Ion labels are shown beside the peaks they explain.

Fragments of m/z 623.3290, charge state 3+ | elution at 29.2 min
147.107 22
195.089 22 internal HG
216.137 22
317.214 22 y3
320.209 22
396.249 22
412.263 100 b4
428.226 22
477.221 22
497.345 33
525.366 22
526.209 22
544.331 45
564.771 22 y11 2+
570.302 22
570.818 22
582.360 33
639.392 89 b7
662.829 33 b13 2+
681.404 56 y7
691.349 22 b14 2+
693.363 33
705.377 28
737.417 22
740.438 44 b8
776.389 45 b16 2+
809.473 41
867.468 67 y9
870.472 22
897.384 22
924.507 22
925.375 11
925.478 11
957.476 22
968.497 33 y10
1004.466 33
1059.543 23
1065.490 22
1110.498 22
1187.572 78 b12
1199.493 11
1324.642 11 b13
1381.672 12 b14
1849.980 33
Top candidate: RALALGGTC[Carbamidomethyl]TGEHGIGLGK
Confidence: 99%
Other contenders: nothing close
Elemental formula: C78H134N26O25S | Error: -4.4 ppm | Share of listed intensity explained: 48% | Bond coverage: 9 of 18 | Stretches of unproven order: R1-A4, L5-G7, G11-E12, I15-G16, L17-K19

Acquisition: Digestion: trypsin.